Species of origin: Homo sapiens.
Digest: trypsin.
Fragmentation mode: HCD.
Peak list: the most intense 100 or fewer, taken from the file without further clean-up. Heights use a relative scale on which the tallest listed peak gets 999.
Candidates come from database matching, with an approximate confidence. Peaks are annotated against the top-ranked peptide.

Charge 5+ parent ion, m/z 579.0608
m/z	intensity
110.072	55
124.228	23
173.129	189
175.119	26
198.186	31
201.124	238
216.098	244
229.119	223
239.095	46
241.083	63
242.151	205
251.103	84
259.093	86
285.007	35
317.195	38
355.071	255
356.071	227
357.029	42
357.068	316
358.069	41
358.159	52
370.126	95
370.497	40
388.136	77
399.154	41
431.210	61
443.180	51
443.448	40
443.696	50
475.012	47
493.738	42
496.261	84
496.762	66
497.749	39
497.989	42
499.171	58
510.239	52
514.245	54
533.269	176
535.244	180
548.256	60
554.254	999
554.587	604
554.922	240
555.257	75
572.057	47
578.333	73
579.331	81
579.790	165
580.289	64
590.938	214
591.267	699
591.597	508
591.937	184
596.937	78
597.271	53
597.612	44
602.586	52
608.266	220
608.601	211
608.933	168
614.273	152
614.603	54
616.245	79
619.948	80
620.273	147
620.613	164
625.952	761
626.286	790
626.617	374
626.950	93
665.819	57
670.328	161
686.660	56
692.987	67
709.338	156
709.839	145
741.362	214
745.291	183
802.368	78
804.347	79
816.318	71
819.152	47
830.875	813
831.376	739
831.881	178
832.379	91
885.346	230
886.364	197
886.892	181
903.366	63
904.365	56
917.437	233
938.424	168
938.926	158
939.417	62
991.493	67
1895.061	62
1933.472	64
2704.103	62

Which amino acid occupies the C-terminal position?
Arginine, symbol R.

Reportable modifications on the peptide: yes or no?
The answer is no.

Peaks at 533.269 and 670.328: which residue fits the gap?
The residue matching the gap of 137.059 is histidine (H), residue mass 137.059.

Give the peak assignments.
{"175.119": "y1", "317.195": "y3", "533.269": "y5", "670.328": "y6", "741.362": "y7", "991.493": "y9", "496.261": "y9^2", "665.819": "y12^2", "709.338": "y13^2", "802.368": "y15^2", "535.244": "y15^3", "830.875": "y16^2", "554.254": "y16^3", "596.937": "y17^3", "938.424": "y18^2", "625.952": "y18^3", "229.119": "b2", "358.159": "b3", "616.245": "b5", "745.291": "b6", "816.318": "b7", "903.366": "b8", "885.346": "b8-H2O", "201.124": "a2", "216.098": "internal SQ", "241.083": "internal EE-H2O", "259.093": "internal EE", "370.126": "internal EEE-H2O", "388.136": "internal EEE", "110.072": "Imm-H", "496.762": "y9^2 13C", "554.587": "y16^3 13C", "554.922": "y16^3 13C2", "555.257": "y16^3 13C3", "597.271": "y17^3 13C", "626.286": "y18^3 13C", "626.617": "y18^3 13C2", "626.950": "y18^3 13C3", "709.839": "y13^2 13C", "831.376": "y16^2 13C", "831.881": "y16^2 13C2", "832.379": "y16^2 13C3", "904.365": "b8 13C", "938.926": "y18^2 13C"}

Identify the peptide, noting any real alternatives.
1) VEEEEEASLSQGGESSHDHIAHSEAAR, 0.99

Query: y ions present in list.
y1, y3, y5, y6, y7, y9, y12, y13, y15, y16, y17 and y18.

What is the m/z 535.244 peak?
The peak at m/z 535.244 is assigned to y15^3, which represents the last 15 residues (GESSHDHIAHSEAAR), charge 3+.

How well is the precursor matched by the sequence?
A theoretical m/z of 579.0593 puts the error at +2.6 ppm.